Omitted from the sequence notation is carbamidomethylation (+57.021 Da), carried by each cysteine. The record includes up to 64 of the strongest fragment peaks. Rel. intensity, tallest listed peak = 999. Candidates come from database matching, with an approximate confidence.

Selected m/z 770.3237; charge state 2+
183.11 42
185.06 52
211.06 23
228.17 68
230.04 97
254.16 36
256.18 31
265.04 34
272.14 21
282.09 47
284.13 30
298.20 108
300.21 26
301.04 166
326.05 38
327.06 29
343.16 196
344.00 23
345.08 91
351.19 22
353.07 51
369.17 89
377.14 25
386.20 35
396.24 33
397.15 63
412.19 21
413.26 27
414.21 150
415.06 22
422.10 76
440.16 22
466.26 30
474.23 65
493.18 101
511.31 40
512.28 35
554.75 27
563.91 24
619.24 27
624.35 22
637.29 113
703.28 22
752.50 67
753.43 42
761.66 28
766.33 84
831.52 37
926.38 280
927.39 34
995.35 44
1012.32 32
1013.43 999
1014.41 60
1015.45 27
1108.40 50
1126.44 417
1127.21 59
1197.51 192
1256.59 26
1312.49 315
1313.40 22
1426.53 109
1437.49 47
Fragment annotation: 185.06 y1, 211.06 b2-NH3, 228.17 b2, 326.05 b3-NH3, 343.16 b3, 345.08 y2, 386.20 a4, 396.24 b4-H2O, 397.15 b4-NH3, 414.21 b4, 415.06 b4 13C, 474.23 y3, 563.91 y8²⁺, 619.24 y4-H2O, 637.29 y4, 766.33 y5, 926.38 y6, 927.39 y6 13C, 995.35 y7-H2O, 1013.43 y7, 1014.41 y7 13C, 1108.40 y8-H2O, 1126.44 y8, 1197.51 y9, 1312.49 y10, 1313.40 y10 13C, 1426.53 y11
Peptide call: INDALSCEYECR[+10.0083]
Estimated probability: 99%
PTMs: a heavy SILAC label on R12; Precursor mass error: -2.6 ppm; Intensity explained: 68%; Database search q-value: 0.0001; Taxon: Homo sapiens; Precursor neutral mass: 1538.633 Da

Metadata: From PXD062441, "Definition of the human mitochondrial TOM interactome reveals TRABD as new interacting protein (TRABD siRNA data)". This one is from Homo sapiens. Sample conditions: strain: HEK293 Flp-In T-REx; material: whole cell lysate; medium: SILAC DMEM high glucose with 10% dialyzed FBS; time: 72 h after siRNA transfection; silac mix: TRABD siRNA versus non-targeting siRNA. Protein cleavage by trypsin. Spectra were recorded on Orbitrap Ascend using HCD fragmentation. Fragment m/z values are accurate only to about 0.5.